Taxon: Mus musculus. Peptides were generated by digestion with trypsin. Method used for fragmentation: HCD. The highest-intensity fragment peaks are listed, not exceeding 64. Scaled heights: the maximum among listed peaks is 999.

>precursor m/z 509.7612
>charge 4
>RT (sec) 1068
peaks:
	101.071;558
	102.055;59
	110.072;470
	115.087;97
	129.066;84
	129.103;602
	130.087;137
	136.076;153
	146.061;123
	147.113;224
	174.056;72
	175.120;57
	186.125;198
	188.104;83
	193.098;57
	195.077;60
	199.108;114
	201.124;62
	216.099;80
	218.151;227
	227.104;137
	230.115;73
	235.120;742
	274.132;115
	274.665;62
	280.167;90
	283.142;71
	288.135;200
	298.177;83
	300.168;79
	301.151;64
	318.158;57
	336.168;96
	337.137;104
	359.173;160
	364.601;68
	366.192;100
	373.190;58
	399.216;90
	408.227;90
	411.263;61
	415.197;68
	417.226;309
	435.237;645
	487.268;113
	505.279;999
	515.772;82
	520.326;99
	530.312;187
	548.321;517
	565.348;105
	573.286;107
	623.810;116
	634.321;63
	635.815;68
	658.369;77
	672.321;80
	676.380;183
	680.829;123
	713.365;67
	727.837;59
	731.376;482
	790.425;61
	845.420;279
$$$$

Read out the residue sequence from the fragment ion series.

The 4+ precursor at m/z 509.7612 corresponds to a neutral mass of 2035.016 Da.

The y series is read from the C-terminus and starts from water plus a proton (19.018):
y1 147.113: +128.095 = K
y2 218.151: +71.038 = A
y3 408.227: +190.076 = W(+3.99)
y4 505.279: +97.052 = P
y5 634.321: +129.042 = E
y6 731.376: +97.055 = P
y7 845.420: +114.044 = N
Final y -> MH+: 1190.60 = a gap that this step does not resolve

Start at 1.007 (a proton) and follow the b series from the N-terminus:
b2 235.120: +234.113 = a gap that may be A + Y, or F + S, or H + P (this step gives no order)
b3 336.168: +101.048 = T
b4 435.237: +99.069 = V
b5 548.321: +113.084 = L/I
b6 676.380: +128.059 = Q
b7 790.425: +114.045 = N

Given the precursor mass, the b ion at 790.425 and the y ion at 845.420 break bonds that are 401.19 apart: a gap that this step does not resolve

These steps get as far as [234.113]TVLQN[401.19]NPEPW[Trp->Kynurenin]AK, leaving the gaps open. L stands for leucine or isoleucine, which have the same mass.

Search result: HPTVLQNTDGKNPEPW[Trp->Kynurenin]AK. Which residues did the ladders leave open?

Gap 234.113 -> HP (234.112)
Gap 401.19 -> TDGK (401.191)
Peptide mass: 2035.012 Da (calculated).

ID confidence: probable, 90%
Peak assignments: 101.071 = imm. Q | 102.055 = imm. E | 110.072 = imm. H | 129.103 = y1-H2O | 130.087 = y1-NH3 | 147.113 = y1 | 186.125 = internal GK | 188.104 = internal NT-CO | 199.108 = internal PT | 201.124 = y2-NH3 | 216.099 = internal NT | 218.151 = y2 | 227.104 = internal PE | 235.120 = b2 | 274.665 = b5 2+ | 280.167 = internal PTV-H2O | 288.135 = internal PW[Trp->Kynurenin] | 298.177 = internal PTV | 300.168 = internal GKN | 301.151 = internal DGK | 318.158 = b3-H2O | 336.168 = b3 | 359.173 = internal PW[Trp->Kynurenin]A | 366.192 = y6 2+ | 408.227 = y3 | 411.263 = internal PTVL | 415.197 = internal DGKN | 417.226 = b4-H2O | 435.237 = b4 | 487.268 = y4-H2O | 505.279 = y4 | 515.772 = y9 2+ | 520.326 = a5 | 530.312 = b5-H2O | 548.321 = b5 | 573.286 = y10 2+ | 623.810 = y11 2+ | 634.321 = y5 | 658.369 = b6-H2O | 672.321 = y12-NH3 2+ | 676.380 = b6 | 680.829 = y12 2+ | 713.365 = y6-H2O | 731.376 = y6 | 790.425 = b7 | 845.420 = y7